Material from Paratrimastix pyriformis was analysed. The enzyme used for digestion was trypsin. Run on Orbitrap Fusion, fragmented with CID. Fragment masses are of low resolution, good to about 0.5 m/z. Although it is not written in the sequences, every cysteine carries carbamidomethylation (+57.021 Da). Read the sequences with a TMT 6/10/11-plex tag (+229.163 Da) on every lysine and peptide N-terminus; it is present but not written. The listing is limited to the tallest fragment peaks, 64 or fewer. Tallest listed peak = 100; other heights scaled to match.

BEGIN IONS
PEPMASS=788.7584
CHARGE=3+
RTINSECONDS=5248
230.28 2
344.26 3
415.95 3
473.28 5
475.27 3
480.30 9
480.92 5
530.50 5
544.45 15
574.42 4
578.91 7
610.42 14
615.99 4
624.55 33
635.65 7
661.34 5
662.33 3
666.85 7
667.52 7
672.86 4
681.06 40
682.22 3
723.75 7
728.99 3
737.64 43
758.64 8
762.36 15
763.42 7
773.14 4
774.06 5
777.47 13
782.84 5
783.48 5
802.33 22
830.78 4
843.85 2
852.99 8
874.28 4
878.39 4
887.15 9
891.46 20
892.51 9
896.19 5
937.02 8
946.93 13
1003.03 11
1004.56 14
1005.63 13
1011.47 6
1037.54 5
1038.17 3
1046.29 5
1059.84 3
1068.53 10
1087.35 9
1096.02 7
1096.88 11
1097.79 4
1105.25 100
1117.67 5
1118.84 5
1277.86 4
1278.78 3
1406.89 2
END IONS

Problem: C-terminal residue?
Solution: Arginine (R).

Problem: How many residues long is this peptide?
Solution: 16 amino acid residues.

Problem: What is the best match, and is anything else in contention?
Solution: NEKEQCLIETSVNSVR, 0.99

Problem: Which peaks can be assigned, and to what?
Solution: b3²⁺ at 415.95, b2 at 473.28, y4 at 475.27, b4²⁺ at 480.30, b5²⁺ at 544.45, y5 at 574.42, b6²⁺ at 624.55, y6 at 661.34, b7²⁺ at 681.06, b8²⁺ at 737.64, y7 at 762.36, y7+i at 763.42, prec-H2O³⁺ at 782.84, b9²⁺ or a3 at 802.33, b11-H2O²⁺ at 887.15, y8 at 891.46, y8+i at 892.51, b11²⁺ at 896.19, y14²⁺ at 946.93, y9 at 1004.56, b14²⁺ at 1046.29, b5 or b15-NH3²⁺ at 1087.35, y10 at 1117.67

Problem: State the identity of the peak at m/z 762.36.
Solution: The ion at m/z 762.36 is y7, corresponding to the last 7 residues (TSVNSVR), charge 1+.

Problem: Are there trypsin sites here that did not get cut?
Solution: 1 left uncut: after K3.

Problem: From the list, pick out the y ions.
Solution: y4, y5, y6, y7, y8, y9, y10 and y14.